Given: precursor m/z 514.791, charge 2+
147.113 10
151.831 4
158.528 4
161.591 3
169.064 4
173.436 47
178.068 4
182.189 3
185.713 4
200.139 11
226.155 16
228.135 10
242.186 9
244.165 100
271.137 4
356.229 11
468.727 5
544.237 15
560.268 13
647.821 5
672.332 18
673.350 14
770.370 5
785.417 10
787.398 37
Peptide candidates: {"IKNISNDPK": 0.99}
Theoretical neutral mass: 1027.5662 Da; Share of listed intensity explained: 67%; Bond coverage: 5 of 8; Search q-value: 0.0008; From protein: Multiprotein-complex assembly TPR repeat-containing protein (CD630_21230, Q185R2); Location: 11-19; Stretches of unproven order: I1-K2, S5-D7
Identified fragments:
| m/z | ion |
|---|---|
| 147.11 | y1 |
| 200.14 | internal NI-CO |
| 226.16 | b4-H2O++ |
| 228.14 | internal NI |
| 242.19 | b2 |
| 244.17 | y2 |
| 356.23 | b3 |
| 560.27 | y5 |
| 673.35 | y6 |
| 770.37 | y7-NH3 |
| 785.42 | b7 |
| 787.40 | y7 |

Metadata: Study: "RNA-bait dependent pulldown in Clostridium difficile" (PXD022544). The sample was obtained from Clostridioides difficile 630. Bait RNAs coupled to adaptor-biotin streptavidin Dynabeads M-270; lysate applied, washed, eluted with LDS sample buffer; LC-MS/MS on Orbitrap Fusion. Experimental condition: strain: 630; material: cell lysate; extract: RNA-bait pull-down eluate (streptavidin beads). Protein digestion was performed with trypsin. Instrument = Orbitrap Fusion; fragmentation = HCD.